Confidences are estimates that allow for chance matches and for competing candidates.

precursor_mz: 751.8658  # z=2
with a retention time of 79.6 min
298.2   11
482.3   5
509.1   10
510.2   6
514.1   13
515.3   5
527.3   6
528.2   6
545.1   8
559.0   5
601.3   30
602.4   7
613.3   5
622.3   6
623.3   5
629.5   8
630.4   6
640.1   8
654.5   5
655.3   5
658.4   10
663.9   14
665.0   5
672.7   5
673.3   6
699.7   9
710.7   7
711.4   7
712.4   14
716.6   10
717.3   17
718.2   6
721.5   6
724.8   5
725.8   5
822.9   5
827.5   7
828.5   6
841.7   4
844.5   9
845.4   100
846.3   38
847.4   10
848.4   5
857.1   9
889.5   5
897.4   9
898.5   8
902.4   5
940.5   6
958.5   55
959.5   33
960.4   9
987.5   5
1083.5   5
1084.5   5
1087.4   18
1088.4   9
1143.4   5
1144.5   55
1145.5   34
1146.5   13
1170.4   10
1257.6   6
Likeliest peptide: ASSLGEIDESSELR[+10.0083] (prob. 99%)
PTMs: a heavy SILAC label on R14 | Chemical formula: C54[13C]6H101N13[15N]4O27 | Theoretical neutral mass: 1501.7136 Da | Precursor mass error: +2.3 ppm | Share of listed intensity explained: 62% | Cleavages seen: 8 of 13
Assignments:
298.2   11 <y2>
482.3   5 <unassigned>
509.1   10 <unassigned>
510.2   6 <unassigned>
514.1   13 <unassigned>
515.3   5 <unassigned>
527.3   6 <b6-H2O>
528.2   6 <unassigned>
545.1   8 <b6>
559.0   5 <unassigned>
601.3   30 <y5>
602.4   7 <y5 13C>
613.3   5 <unassigned>
622.3   6 <unassigned>
623.3   5 <unassigned>
629.5   8 <y11++>
630.4   6 <unassigned>
640.1   8 <unassigned>
654.5   5 <unassigned>
655.3   5 <unassigned>
658.4   10 <b7>
663.9   14 <y12-H2O++>
665.0   5 <unassigned>
672.7   5 <unassigned>
673.3   6 <unassigned>
699.7   9 <unassigned>
710.7   7 <unassigned>
711.4   7 <unassigned>
712.4   14 <y6-H2O>
716.6   10 <y13++>
717.3   17 <unassigned>
718.2   6 <unassigned>
721.5   6 <unassigned>
724.8   5 <unassigned>
725.8   5 <unassigned>
822.9   5 <unassigned>
827.5   7 <unassigned>
828.5   6 <unassigned>
841.7   4 <unassigned>
844.5   9 <unassigned>
845.4   100 <y7>
846.3   38 <y7 13C>
847.4   10 <unassigned>
848.4   5 <unassigned>
857.1   9 <unassigned>
889.5   5 <unassigned>
897.4   9 <unassigned>
898.5   8 <unassigned>
902.4   5 <b9>
940.5   6 <y8-H2O>
958.5   55 <y8>
959.5   33 <y8 13C>
960.4   9 <unassigned>
987.5   5 <unassigned>
1083.5   5 <unassigned>
1084.5   5 <unassigned>
1087.4   18 <y9>
1088.4   9 <y9 13C>
1143.4   5 <unassigned>
1144.5   55 <y10>
1145.5   34 <y10 13C>
1146.5   13 <unassigned>
1170.4   10 <unassigned>
1257.6   6 <y11>

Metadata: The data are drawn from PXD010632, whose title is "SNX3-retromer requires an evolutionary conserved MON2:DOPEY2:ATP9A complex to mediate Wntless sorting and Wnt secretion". Sample species: Homo sapiens. Experimental condition: strain: RPE-1; material: cell lysate; extract: GFP nanotrap immunoprecipitation; silac channels: GFP (light), GFP-SNX3 (medium), GFP-SNX12 (heavy). Enzyme: trypsin. How were the spectra acquired? On LTQ Orbitrap Velos, using CID. Low-resolution MS/MS; allow 0.5 m/z on fragment masses.